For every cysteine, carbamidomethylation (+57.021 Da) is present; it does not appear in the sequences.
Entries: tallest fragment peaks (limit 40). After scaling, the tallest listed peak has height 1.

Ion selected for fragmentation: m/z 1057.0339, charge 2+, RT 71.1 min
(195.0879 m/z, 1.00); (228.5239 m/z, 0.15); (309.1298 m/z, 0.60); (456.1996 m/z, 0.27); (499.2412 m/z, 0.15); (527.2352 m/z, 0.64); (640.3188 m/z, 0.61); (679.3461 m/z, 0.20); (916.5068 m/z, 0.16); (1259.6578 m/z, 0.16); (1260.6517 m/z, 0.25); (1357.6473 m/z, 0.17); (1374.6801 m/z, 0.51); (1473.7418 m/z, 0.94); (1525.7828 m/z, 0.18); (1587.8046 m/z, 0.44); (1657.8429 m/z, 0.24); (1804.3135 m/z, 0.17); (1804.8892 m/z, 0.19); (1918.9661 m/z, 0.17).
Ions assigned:
m/z 195.0879: b2+
m/z 309.1298: b3+
m/z 456.1996: b4+
m/z 499.2412: a5+
m/z 527.2352: b5+
m/z 640.3188: b6+
m/z 916.5068: y8+
m/z 1259.6578: y11+
m/z 1260.6517: y11+ 13C
m/z 1357.6473: y12-NH3+
m/z 1374.6801: y12+
m/z 1473.7418: y13+
m/z 1657.8429: y15+
m/z 1918.9661: y17+
Best hit: GHNFAIVDEVDSILIDEAR, probability 90%
Mods: none | Calculated monoisotopic mass: 2112.0487 Da | Mass error: +2.1 ppm | Matched intensity: 82% | Bond coverage: 8 of 18 | Protein match: Protein translocase subunit SecA (secA, B8H392) | Position in protein: 201-219 | Organism: Caulobacter vibrioides | Measured neutral mass: 2112.053 Da

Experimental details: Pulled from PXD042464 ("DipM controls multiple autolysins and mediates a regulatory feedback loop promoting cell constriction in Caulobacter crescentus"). The analysed material came from Caulobacter vibrioides. Sample conditions: strain: NA1000 derivative; material: cells; extract: anti-FLAG co-immunoprecipitation after formaldehyde crosslinking. The peptides come from proteins digested with trypsin. Tandem mass spectra were obtained on Q Exactive Plus by means of HCD fragmentation.